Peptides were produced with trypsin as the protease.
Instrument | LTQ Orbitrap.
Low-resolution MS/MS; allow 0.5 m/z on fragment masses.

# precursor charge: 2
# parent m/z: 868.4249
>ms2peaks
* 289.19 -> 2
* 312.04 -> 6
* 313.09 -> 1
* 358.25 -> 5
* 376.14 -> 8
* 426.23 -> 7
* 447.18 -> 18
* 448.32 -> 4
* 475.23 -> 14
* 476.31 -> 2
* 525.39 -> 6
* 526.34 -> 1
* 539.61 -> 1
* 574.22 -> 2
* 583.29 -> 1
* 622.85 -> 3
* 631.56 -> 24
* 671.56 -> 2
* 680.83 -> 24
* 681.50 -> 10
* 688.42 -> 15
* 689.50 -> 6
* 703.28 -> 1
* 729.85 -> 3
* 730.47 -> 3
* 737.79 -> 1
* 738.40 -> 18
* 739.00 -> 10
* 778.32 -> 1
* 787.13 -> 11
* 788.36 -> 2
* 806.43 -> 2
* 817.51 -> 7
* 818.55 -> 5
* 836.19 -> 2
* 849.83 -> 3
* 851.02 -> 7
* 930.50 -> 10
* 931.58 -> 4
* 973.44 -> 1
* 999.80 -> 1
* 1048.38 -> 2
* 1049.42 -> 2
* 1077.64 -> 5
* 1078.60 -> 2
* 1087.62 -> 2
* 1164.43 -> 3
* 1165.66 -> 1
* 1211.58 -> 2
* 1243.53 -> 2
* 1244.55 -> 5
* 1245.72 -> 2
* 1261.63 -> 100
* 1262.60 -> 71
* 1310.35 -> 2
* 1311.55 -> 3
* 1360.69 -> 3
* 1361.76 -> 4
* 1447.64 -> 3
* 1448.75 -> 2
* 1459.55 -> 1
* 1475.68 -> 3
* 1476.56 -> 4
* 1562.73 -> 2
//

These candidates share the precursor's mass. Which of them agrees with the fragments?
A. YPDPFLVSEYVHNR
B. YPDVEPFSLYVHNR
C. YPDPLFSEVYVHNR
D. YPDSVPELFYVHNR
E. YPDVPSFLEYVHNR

Candidate E.

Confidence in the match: near certain
Fragment assignments:
289.19: y2
426.23: y3
525.39: y4
688.42: y5
817.51: y6
930.50: y7
1077.64: y8
1261.63: y10
631.56: y10++
1360.69: y11
680.83: y11++
1475.68: y12
738.40: y12++
787.13: y13++
376.14: b3
475.23: b4
806.43: b7
1048.38: b9
1211.58: b10
1447.64: b12
1244.55: y10-NH3
358.25: b3-H2O
447.18: a4
476.31: b4 M+1
526.34: y4 M+1
689.50: y5 M+1
931.58: y7 M+1
1049.42: b9 M+1
1078.60: y8 M+1
1245.72: y10-NH3 M+1
1262.60: y10 M+1
1448.75: b12 M+1
1476.56: y12 M+1